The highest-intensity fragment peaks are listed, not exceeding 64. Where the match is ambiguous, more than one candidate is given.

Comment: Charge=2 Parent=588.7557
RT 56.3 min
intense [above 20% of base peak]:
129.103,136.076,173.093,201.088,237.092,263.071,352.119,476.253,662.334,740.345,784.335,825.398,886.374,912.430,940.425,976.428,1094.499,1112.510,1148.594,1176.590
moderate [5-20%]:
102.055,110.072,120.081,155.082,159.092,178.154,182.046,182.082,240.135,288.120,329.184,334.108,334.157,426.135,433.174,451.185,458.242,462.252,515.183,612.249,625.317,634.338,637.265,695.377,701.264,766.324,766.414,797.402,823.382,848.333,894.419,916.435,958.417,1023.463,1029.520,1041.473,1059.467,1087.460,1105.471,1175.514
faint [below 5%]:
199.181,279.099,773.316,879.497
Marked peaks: 102.06 (Imm-E); 120.08 (Imm-F); 136.08 (Imm-Y); 159.09 (Imm-W); 173.09 (a2); 201.09 (b2); 237.09 (y2); 263.07 (DM(+15.99) internal); 279.10 (YD internal); 288.12 (y3-CH4SO); 329.18 (b3); 334.11 (y3-H2O); 334.16 (FW internal); 352.12 (y3); 426.14 (YDM(+15.99) internal); 451.19 (y4-CH4SO); 458.24 (b4-H2O); 462.25 (KFW internal); 476.25 (b4); 515.18 (y4); 612.25 (FWYD internal); 625.32 (KFWY internal); 634.34 (a5); 637.27 (y5-CH4SO); 662.33 (b5); 701.26 (y5); 784.34 (y6-CH4SO); 797.40 (a6); 825.40 (b6); 848.33 (y6); 912.43 (a7); 940.43 (b7); 958.42 (y7-H2O); 976.43 (y7); 1023.46 (b8-CH4SO); 1041.47 (y8-CH4SO); 1059.47 (a8); 1087.46 (b8); 1105.47 (y8)
Interpretation: AEKFWYDM(+15.99)A
Estimated confidence: 0.99
PTMs: oxidation on M8
Calculated mass: 1175.4957 Da
Precursor mass error: +0.9 ppm
Explained intensity: 63%
Cleavages seen: 8 of 8
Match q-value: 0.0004
Protein's organism: Homo sapiens
Neutral mass: 1175.497 Da

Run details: The specimen is from Homo sapiens. Immunopeptidomics of HLA class I peptides from HCT116 colon cancer cells treated with the PRMT5 inhibitor T1-44 or DMSO vehicle. The aim is to find retained-intron-derived peptides presented on MHC class I after PRMT5 inhibition. Experimental condition: strain: HCT116; material: colon cancer cells. Enzyme field: none; sample not digested. MS instrument: Orbitrap Fusion Lumos.